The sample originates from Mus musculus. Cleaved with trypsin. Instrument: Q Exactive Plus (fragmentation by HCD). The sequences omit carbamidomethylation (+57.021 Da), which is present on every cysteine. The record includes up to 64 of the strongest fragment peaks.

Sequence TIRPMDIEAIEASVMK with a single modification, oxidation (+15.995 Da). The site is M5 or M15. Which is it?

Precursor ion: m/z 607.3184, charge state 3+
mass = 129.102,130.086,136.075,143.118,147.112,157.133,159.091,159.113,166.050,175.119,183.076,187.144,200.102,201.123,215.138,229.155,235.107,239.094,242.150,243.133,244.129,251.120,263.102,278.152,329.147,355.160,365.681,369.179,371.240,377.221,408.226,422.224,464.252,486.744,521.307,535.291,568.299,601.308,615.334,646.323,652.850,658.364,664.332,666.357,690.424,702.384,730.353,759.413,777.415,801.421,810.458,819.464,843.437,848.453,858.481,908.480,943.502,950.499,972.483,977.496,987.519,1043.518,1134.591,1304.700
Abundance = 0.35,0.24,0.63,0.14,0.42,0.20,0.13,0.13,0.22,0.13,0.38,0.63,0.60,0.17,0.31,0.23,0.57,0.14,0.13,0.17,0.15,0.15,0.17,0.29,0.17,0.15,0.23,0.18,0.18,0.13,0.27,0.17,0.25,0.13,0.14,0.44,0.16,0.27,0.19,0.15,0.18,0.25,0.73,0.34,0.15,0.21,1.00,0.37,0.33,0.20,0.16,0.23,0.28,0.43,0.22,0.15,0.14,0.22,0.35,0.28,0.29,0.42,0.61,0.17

The position is M5, as in TIRPM(+15.99)DIEAIEASVMK. The signal assigned to y(5) at 535.291, y(6) at 664.332 and b(6) at 730.353 is compatible with M5 and not with M15.

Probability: 90%
Peak assignments:
129.102: y(1)-H2O
130.086: y(1)-NH3
147.112: y(1)
187.144: a(2)
215.138: b(2)
243.133: int. IE
278.152: y(2)
365.681: b(6)++
371.240: b(3)
377.221: y(3)
422.224: b(7)++
464.252: y(4)
486.744: b(8)++
535.291: y(5)
601.308: parent-H2O+++
646.323: y(6)-H2O
664.332: y(6)
666.357: b(6)-CH4SO
730.353: b(6)
759.413: y(7)-H2O
777.415: y(7)
843.437: b(7)
848.453: y(8)
908.480: b(8)-CH4SO
972.483: b(8)
977.496: y(9)
1043.518: b(9)